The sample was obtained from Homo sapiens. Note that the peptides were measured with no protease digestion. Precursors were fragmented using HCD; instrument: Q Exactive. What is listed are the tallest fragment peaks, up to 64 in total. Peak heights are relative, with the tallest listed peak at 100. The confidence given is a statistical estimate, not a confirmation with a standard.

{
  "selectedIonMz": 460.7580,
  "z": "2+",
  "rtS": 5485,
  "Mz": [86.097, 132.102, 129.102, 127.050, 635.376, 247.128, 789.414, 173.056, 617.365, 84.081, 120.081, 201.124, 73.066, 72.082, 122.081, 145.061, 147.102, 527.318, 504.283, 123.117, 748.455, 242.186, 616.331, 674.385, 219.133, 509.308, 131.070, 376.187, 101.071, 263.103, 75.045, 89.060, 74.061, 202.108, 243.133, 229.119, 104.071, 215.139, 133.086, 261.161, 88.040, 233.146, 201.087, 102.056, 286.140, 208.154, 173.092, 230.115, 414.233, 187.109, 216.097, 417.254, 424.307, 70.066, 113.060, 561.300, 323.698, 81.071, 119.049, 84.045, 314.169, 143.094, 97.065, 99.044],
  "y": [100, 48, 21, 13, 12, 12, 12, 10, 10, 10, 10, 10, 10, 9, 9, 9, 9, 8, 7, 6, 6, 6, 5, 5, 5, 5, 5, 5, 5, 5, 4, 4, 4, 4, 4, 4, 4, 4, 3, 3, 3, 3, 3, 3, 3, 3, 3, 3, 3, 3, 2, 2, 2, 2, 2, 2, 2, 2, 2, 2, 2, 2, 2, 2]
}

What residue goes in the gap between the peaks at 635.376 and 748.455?
That is a gap of 113.079, so it matches leucine or isoleucine (L/I) (residue mass 113.084).

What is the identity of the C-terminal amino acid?
Leucine or isoleucine, symbol L/I.

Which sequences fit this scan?
  GDIKLFDL 99%

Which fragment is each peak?
132.102 y1, 247.128 y2, 635.376 y5, 748.455 y6, 173.056 b2, 286.140 b3, 414.233 b4, 527.318 b5, 674.385 b6, 789.414 b7, 229.119 y2-H2O, 376.187 y3-H2O, 617.365 y5-H2O, 509.308 b5-H2O, 145.061 a2, 242.186 int. IK, 261.161 int. LF, 263.103 int. FD, 504.283 int. KLFD, 84.081 K-NH3 immonium, 86.097 L/I immonium, 88.040 D immonium, 120.081 F immonium

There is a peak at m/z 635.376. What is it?
m/z 635.376 corresponds to y5, i.e. the last 5 residues (KLFDL), charge 1+.

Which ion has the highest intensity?
The identity of the m/z 86.097 peak is L/I immonium: the immonium ion of leucine or isoleucine.

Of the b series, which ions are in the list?
b2, b3, b4, b5, b6 and b7.